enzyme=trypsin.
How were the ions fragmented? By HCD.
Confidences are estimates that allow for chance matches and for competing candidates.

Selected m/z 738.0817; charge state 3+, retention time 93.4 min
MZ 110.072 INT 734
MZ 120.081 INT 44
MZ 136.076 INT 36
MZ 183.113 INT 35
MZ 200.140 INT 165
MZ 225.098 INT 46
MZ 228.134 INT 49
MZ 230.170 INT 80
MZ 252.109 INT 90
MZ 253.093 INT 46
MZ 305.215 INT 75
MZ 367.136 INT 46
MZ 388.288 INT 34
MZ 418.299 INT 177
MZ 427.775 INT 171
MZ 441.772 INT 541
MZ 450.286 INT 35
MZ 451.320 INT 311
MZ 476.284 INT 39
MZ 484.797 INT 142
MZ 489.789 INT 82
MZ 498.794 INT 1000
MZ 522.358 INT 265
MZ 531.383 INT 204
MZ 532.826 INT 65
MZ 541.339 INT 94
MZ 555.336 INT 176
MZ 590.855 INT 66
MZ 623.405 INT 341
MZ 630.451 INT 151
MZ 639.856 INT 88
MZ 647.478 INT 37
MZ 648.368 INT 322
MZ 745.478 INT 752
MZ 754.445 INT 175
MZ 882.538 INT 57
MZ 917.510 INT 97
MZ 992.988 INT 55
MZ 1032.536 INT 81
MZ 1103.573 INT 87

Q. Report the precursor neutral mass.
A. Neutral mass = 3 × (m/z − 1.00728) = 2211.223 Da.

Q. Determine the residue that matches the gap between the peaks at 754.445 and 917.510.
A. Observed difference: 163.065. Matching residue: tyrosine (Y). Residue mass: 163.063.

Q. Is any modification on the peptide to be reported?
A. Yes, the peptide has a TMTpro tag on the N-terminus and a TMTpro tag on K14.

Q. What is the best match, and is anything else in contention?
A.
1. (tmtpro)-LIVDHNIADYMTAK(tmtpro): 0.99

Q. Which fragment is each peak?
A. 451.320 y1+, 522.358 y2+, 623.405 y3+, 754.445 y4+, 917.510 y5+, 1032.536 y6+, 1103.573 y7+, 418.299 b1+, 531.383 b2+, 630.451 b3+, 745.478 b4+, 882.538 b5+, 441.772 b5++, 498.794 b6++, 555.336 b7++, 590.855 b8++, 648.368 b9++, 489.789 b6-H2O++, 639.856 b9-NH3++, 200.140 internal NI-CO, 225.098 internal DH-CO, 228.134 internal NI, 252.109 internal HN, 253.093 internal DH, 367.136 internal DHN, 110.072 imm H, 136.076 imm Y, 305.215 intact tag